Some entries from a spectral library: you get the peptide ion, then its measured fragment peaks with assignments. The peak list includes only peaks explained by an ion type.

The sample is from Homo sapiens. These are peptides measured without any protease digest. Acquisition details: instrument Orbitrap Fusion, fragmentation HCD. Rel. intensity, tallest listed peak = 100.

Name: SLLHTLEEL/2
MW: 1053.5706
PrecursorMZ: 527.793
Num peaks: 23
84.044 9 imm E-H2O
86.096 100 imm L/I
102.055 13 imm E
110.071 16 imm H
132.102 58 y1
173.128 16 a2
187.144 11 internal TL-CO
197.128 9 internal TL-H2O
201.123 6 b2
215.139 8 internal TL
239.114 5 internal HT
243.134 20 y2-H2O
251.150 7 internal LH
261.144 6 y2
462.245 9 b8++
518.785 5 precursor-H2O++
552.314 8 b5
647.387 5 b6-H2O
665.398 7 b6
776.431 5 b7-H2O
794.441 25 b7
854.463 5 y7
923.487 29 b8
P(correct): 98%

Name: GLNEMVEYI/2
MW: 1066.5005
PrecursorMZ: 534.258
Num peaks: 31
84.045 5 imm E-H2O
86.097 100 imm L/I
87.056 9 imm N
102.055 8 imm E
104.053 10 imm M
132.103 75 y1
136.076 96 imm Y
143.119 28 a2
171.114 10 b2
226.084 6 internal NE-H2O
229.120 6 internal VE
244.095 22 internal NE
265.120 9 internal EY-CO
285.158 7 b3
293.116 6 internal EY
295.168 50 y2
360.162 5 internal EMV
375.136 14 internal NEM
406.201 10 y3-H2O
414.202 11 b4
424.212 17 y3
523.281 14 y4
528.217 4 b5-NH3
545.244 14 b5
627.287 8 b6-NH3
644.313 24 b6
654.323 5 y5
756.331 10 b7-NH3
773.356 31 b7
919.394 13 b8-NH3
936.420 33 b8
P(correct): 99%

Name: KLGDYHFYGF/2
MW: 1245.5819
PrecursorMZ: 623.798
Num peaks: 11
110.071 100 imm H
120.080 78 imm F
136.075 59 imm Y
166.086 15 y1
223.107 18 y2
357.681 21 b6++
386.170 11 y3
473.177 19 internal GDYH
577.297 13 b5
714.356 39 b6
861.426 22 b7
P(correct): 99%

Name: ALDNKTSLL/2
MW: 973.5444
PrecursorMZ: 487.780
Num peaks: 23
84.081 14 imm K-NH3
86.096 100 imm L/I
132.102 26 y1
157.133 58 a2
173.128 9 internal SL-CO
185.128 26 b2
201.123 5 internal SL
245.186 5 y2
300.156 4 b3
358.172 3 internal DNK
422.233 4 b8++
452.261 4 y8++
459.220 4 internal DNKT
478.775 5 precursor-H2O++
561.361 4 y5
675.403 7 y6
712.362 5 b7-H2O
730.372 10 b7
772.420 3 y7-H2O
790.429 49 y7
825.444 3 b8-H2O
826.434 3 b8-NH3
843.456 20 b8
P(correct): 99%

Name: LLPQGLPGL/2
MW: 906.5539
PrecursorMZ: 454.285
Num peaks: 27
86.096 75 imm L/I
127.087 4 internal PG-CO
132.102 16 y1
155.082 17 internal PG
186.087 3 internal QG
189.123 7 y2
198.124 6 internal PQ-CO
199.181 31 a2
226.119 34 internal PQ
227.176 19 b2
283.140 40 internal PQG
286.176 100 y3
299.172 3 internal QGL
396.225 36 internal LPQG
399.261 2 y4
452.287 5 b4
456.282 5 y5
481.314 5 a5
492.282 3 b5-NH3
493.278 3 internal PQGLP
509.309 10 b5
550.299 10 internal PQGLPG
594.398 8 a6
605.367 5 b6-NH3
622.393 49 b6
681.393 31 y7
776.466 7 b8
P(correct): 99%